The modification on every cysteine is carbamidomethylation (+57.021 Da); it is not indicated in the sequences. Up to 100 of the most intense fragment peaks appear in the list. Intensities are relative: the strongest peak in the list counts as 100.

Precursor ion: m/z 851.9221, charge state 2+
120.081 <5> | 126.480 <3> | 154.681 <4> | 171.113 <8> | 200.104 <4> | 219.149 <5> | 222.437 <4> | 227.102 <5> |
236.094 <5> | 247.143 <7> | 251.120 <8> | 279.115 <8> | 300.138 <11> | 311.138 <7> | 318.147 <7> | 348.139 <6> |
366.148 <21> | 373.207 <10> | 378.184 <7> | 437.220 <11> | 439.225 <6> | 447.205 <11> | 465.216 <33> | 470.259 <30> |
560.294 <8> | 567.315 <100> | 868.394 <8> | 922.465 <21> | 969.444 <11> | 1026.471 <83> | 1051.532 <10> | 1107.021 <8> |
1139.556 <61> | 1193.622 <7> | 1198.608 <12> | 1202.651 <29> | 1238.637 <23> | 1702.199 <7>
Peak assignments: 373.207 -> y3 +PEK | 470.259 -> y4 +P | 567.315 -> y5 +P | 868.394 -> y8 +GDE | 969.444 -> y9 +T | 1026.471 -> y10 +G | 1139.556 -> y11 +L | 1238.637 -> y12 +V | 318.147 -> b3 +VSM | 465.216 -> b4 +F | 300.138 -> b3-H2O | 447.205 -> b4-H2O | 437.220 -> a4 | 171.113 -> int. LG | 219.149 -> int. FV-CO | 227.102 -> int. EP | 247.143 -> int. FV | 251.120 -> int. MF-CO | 279.115 -> int. MF | 348.139 -> int. SMF-H2O | 366.148 -> int. SMF | 378.184 -> int. MFV | 120.081 -> Imm-F
Candidates: {"VSMFVLGTGDEPPPEK": "99%"}
Modified residues: none
Precursor mass error: +0.7 ppm
Matched intensity: 78%
Bonds covered: 9 of 15
Measured neutral mass: 1701.830 Da

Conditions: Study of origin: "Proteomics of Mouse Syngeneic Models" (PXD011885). Organism of origin: Mus musculus. Sample details: strain: 4T1; tumor type: breast cancer; extract: membrane-enriched fraction. Enzyme used for proteolysis: trypsin. Fragmentation by HCD; spectra measured on Q Exactive.